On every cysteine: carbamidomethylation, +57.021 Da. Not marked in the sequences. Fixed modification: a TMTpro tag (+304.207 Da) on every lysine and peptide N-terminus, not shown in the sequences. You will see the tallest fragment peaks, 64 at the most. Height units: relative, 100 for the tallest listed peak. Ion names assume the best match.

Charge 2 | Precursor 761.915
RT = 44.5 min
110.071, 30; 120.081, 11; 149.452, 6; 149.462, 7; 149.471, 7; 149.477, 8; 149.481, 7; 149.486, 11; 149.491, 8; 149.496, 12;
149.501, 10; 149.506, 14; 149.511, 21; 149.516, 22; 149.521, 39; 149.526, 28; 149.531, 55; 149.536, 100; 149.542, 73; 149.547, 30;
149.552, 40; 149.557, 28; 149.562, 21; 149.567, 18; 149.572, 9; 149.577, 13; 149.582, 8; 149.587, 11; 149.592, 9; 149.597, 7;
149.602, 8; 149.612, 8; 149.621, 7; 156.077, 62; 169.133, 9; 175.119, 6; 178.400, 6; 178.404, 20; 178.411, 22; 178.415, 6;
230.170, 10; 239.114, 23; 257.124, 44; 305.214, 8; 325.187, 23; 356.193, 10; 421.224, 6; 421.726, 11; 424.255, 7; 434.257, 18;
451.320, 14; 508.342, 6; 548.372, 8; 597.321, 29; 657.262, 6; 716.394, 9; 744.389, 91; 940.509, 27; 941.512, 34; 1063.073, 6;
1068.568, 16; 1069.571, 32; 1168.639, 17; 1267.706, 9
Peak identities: {"y1 +H": 156.077, "y2 +T": 257.124, "y3 +V": 356.193, "b1 +E": 434.257, "b2 +Y": 597.321, "b3 +F": 744.389, "b5 +PV": 940.509, "b6 +Q": 1068.568, "y2-H2O": 239.114, "a3": 716.394, "internal PVQ": 325.187, "internal PVQV": 424.255, "immonium H": 110.071, "immonium F": 120.081, "intact tag": 305.214}
Putative IDs:
  EYFPVQVVTH | almost certain
Mods: only the fixed ones
Calculated monoisotopic mass: 1521.8152 Da
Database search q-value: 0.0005
From protein: Thimet oligopeptidase (THOP1, P52888)
Protein positions: 358-367
Species: Homo sapiens
Order not fixed by the main ion series: P4-V5

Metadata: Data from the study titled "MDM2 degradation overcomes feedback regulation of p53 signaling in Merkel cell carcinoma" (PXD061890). The sample was sourced from Homo sapiens. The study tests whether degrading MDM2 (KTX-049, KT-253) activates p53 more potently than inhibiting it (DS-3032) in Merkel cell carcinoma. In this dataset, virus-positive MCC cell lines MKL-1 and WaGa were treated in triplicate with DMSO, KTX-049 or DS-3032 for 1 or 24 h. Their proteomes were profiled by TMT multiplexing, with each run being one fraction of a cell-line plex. The digestion used trypsin. How were the spectra acquired? On Orbitrap Fusion Lumos, using HCD.